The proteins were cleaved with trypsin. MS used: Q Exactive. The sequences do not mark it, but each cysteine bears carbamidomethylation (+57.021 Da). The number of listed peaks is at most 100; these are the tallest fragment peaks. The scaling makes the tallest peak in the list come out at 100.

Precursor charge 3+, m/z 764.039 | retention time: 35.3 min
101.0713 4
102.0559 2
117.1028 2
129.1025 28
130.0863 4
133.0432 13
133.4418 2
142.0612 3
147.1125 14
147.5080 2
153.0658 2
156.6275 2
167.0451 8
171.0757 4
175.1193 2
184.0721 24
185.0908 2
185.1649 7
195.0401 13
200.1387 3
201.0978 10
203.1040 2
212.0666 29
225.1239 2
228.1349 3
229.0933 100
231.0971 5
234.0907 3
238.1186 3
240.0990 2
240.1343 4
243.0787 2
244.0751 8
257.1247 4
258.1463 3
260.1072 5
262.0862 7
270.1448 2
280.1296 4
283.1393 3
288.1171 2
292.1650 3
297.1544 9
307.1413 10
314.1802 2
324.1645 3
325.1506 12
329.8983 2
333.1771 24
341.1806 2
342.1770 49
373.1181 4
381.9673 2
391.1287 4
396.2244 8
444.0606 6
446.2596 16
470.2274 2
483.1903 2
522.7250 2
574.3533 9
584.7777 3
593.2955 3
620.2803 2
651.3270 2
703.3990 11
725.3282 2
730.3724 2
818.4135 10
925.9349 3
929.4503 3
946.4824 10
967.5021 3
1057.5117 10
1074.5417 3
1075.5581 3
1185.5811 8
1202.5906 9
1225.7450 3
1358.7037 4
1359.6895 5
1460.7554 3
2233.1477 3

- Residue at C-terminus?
  Lysine [K].

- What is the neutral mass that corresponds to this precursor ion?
  By the relation M = (m/z − 1.00728) × 3, M is 2289.095 Da.

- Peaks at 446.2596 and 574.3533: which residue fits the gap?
  It works out to 128.0937, which fits lysine (K) (residue mass 128.0950).

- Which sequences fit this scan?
  NNLVCTETGVQQQDEKIGEK, near certain, 99%

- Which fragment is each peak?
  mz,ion
147.1125,y1
333.1771,y3
446.2596,y4
574.3533,y5
703.3990,y6
946.4824,y8
1074.5417,y9
1202.5906,y10
1358.7037,y12
730.3724,y13²⁺
229.0933,b2
342.1770,b3
129.1025,y1-H2O
130.0863,y1-NH3
258.1463,y2-H2O
929.4503,y8-NH3
1057.5117,y9-NH3
1185.5811,y10-NH3
593.2955,y10-NH3²⁺
212.0666,b2-NH3
324.1645,b3-H2O
325.1506,b3-NH3
201.0978,a2
314.1802,a3
200.1387,internal NL-CO
203.1040,internal TE-CO
228.1349,internal NL
231.0971,internal TE
234.0907,internal CT-CO
244.0751,internal CT-H2O
257.1247,internal QQ
260.1072,internal VC
262.0862,internal CT
288.1171,internal ETG
373.1181,internal CTE-H2O
391.1287,internal CTE
101.0713,Imm-Q
102.0559,Imm-E
133.0432,Imm-C(cam)

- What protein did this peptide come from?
  Sodium/glutamate symporter (gltS, A0A0B7GUP9, Treponema phagedenis), residues 187 to 206.

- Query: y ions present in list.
  y1, y3, y4, y5, y6, y8, y9, y10, y12 and y13.